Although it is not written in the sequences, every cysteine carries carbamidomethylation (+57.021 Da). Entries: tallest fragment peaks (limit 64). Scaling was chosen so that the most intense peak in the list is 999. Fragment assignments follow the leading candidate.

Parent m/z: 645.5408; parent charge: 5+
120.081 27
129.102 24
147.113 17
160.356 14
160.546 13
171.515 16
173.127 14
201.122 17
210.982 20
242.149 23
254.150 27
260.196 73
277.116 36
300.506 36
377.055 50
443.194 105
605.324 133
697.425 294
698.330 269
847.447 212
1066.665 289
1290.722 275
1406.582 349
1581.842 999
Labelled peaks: {"147.113": "y1", "260.196": "y2", "697.425": "y6", "1066.665": "y10", "1581.842": "y15", "698.330": "b7", "129.102": "y1-H2O", "173.127": "int VT-CO", "201.122": "int VT", "242.149": "int IQ", "277.116": "int FE", "120.081": "imm. F"}
Peptide: VDPVTGEIAGVFESIQPSDTDLGAKPPKDIK (prob. 60%); none of these (prob. 40%)

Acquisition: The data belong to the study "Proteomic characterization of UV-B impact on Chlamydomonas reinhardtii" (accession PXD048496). Species of origin: Chlamydomonas reinhardtii. Sample details: material: cells, membrane-enriched pellet; treatment: UV-B; time: 16 h; medium: High Salt Medium. The sample was digested using trypsin. Instrument = Q Exactive HF.